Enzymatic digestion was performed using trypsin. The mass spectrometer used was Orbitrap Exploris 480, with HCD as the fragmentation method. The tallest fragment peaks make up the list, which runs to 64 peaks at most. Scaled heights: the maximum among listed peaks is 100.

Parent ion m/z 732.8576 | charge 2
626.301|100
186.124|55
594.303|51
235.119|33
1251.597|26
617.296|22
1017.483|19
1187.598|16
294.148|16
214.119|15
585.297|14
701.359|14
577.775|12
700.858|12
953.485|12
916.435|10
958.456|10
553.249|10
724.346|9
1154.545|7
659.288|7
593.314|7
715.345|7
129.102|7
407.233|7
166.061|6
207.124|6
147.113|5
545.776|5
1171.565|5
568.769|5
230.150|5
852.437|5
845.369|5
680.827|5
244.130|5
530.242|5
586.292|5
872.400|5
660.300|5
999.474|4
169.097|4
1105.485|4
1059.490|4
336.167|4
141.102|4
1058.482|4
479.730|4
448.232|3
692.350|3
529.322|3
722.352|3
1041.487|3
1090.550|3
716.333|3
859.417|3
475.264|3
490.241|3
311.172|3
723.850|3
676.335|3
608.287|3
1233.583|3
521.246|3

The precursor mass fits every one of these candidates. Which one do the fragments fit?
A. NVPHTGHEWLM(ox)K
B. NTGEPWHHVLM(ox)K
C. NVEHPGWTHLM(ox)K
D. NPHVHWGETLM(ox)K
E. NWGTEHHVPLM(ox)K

Answer: A (NVPHTGHEWLM(ox)K).

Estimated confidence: 99%
Identified fragments:
| m/z | ion |
|---|---|
| 147.113 | y1 |
| 294.148 | y2 |
| 407.233 | y3 |
| 593.314 | y4 |
| 722.352 | y5 |
| 859.417 | y6 |
| 916.435 | y7 |
| 1017.483 | y8 |
| 1154.545 | y9 |
| 577.775 | y9++ |
| 1251.597 | y10 |
| 626.301 | y10++ |
| 214.119 | b2 |
| 311.172 | b3 |
| 448.232 | b4 |
| 872.400 | b8 |
| 1058.482 | b9 |
| 1171.565 | b10 |
| 586.292 | b10++ |
| 129.102 | y1-H2O |
| 230.150 | y2-CH4SO |
| 852.437 | y7-CH4SO |
| 953.485 | y8-CH4SO |
| 999.474 | y8-H2O |
| 1090.550 | y9-CH4SO |
| 545.776 | y9-CH4SO++ |
| 568.769 | y9-H2O++ |
| 1187.598 | y10-CH4SO |
| 1233.583 | y10-H2O |
| 594.303 | y10-CH4SO++ |
| 617.296 | y10-H2O++ |
| 186.124 | a2 |
| 700.858 | prec-CH4SO++ |
| 723.850 | prec-H2O++ |
| 724.346 | prec-NH3++ |
| 207.124 | internal PH-CO |
| 235.119 | internal PH |
| 336.167 | internal PHT |
| 659.288 | internal PHTGHE |
| 701.359 | prec-CH4SO++ isotope |
| 1059.490 | b9 isotope |